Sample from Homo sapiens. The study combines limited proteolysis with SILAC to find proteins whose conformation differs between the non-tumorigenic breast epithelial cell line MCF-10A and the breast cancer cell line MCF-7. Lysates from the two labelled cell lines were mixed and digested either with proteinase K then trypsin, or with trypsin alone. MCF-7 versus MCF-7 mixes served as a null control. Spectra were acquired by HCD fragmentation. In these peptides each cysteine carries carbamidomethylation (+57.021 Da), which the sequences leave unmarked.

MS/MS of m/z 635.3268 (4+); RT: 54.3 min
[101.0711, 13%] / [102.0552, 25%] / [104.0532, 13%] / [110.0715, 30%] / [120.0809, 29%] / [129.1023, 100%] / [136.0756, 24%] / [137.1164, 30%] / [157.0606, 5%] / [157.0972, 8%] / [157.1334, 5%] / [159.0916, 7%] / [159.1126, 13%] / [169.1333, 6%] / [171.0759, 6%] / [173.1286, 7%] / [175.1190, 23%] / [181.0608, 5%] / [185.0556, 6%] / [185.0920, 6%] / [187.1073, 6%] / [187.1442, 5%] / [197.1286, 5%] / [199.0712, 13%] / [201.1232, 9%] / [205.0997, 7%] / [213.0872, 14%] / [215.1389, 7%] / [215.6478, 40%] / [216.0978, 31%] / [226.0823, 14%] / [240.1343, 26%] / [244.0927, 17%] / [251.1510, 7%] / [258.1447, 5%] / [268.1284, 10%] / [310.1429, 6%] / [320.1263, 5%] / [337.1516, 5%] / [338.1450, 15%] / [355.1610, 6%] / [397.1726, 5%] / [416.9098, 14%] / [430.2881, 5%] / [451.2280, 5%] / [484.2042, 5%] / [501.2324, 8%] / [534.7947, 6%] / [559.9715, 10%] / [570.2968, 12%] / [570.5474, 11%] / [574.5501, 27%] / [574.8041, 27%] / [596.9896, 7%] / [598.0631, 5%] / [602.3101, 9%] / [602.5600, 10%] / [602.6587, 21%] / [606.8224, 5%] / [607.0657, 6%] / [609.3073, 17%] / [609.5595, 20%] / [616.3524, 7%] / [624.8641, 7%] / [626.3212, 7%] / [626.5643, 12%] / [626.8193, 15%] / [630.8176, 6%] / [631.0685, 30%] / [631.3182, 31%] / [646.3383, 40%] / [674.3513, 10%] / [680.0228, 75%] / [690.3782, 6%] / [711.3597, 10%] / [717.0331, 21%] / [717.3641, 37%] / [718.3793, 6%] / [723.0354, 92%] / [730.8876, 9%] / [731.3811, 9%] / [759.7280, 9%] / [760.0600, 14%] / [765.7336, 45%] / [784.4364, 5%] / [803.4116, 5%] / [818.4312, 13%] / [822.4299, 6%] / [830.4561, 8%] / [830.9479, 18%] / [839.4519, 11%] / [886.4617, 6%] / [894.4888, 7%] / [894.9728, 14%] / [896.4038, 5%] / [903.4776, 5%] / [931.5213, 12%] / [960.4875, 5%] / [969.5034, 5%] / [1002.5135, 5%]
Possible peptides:
#1 NEKETMQSLNDRLASYLDRVR: 90%
Mods: none; Molecular formula: C105H176N34O37S; Calculated monoisotopic mass: 2537.2656 Da; Bonds covered: 9 of 20; From protein: Keratin, type I cytoskeletal 18 (KRT18, P05783); Location: 79-99; Observed mass: 2537.278 Da
What each peak is: {"101.0711": "immonium Q", "102.0552": "immonium E", "104.0532": "immonium M", "136.0756": "immonium Y", "173.1286": "int(SL-CO)", "175.1190": "y1+", "201.1232": "int(SL)", "215.6478": "y3++", "216.0978": "a2+", "226.0823": "b2-H2O+", "240.1343": "int(EK-H2O)", "244.0927": "b2+", "258.1447": "int(EK)", "355.1610": "b3-NH3+", "416.9098": "y10+++", "430.2881": "y3+", "484.2042": "b4-NH3+", "501.2324": "b4+", "559.9715": "y14+++", "574.5501": "y19++++", "574.8041": "y19++++ isotope", "602.6587": "y15+++", "616.3524": "y10-NH3++", "624.8641": "y10++", "630.8176": "precursor-H2O++++", "631.0685": "precursor-NH3++++", "631.3182": "precursor-NH3++++ isotope", "646.3383": "y16+++", "680.0228": "y17+++", "723.0354": "y18+++", "730.8876": "y12-NH3++", "765.7336": "y19+++", "830.4561": "y14-H2O++", "830.9479": "y14-NH3++", "839.4519": "y14++", "894.9728": "y15-NH3++", "903.4776": "y15++", "960.4875": "y16-NH3++"}